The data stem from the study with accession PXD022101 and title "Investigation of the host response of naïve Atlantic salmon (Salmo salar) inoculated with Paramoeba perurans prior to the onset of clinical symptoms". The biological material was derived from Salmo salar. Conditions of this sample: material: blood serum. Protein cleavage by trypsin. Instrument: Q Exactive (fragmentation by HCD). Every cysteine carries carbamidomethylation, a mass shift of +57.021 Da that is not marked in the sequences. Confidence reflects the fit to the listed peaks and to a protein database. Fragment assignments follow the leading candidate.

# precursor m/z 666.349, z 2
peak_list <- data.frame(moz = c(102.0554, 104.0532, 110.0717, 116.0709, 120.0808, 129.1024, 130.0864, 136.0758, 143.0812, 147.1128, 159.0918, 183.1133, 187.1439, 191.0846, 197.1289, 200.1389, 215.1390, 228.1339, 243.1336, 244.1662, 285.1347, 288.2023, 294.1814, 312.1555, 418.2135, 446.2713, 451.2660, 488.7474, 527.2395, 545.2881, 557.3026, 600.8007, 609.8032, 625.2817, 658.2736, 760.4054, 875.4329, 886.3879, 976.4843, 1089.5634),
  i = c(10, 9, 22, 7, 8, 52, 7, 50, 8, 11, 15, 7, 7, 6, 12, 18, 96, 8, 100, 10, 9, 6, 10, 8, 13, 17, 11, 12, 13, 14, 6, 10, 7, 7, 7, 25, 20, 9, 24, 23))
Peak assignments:
147.1128 → y1
446.2713 → y4
760.4054 → y6
875.4329 → y7
976.4843 → y8
488.7474 → y8^2+
1089.5634 → y9
545.2881 → y9^2+
609.8032 → y10^2+
243.1336 → b2
129.1024 → y1-H2O
130.0864 → y1-NH3
557.3026 → y5-NH3
600.8007 → y10-H2O^2+
215.1390 → a2
102.0554 → immonium E
159.0918 → immonium W
ID: IELTDWQGNKK [firm]
Modified residues: none; Formula: C59H94N16O19; Calculated mass: 1330.6881 Da; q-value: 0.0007; Species: Salmo salar; Observed mass: 1330.683 Da; Stretches of unproven order: W6-Q7, G8-K10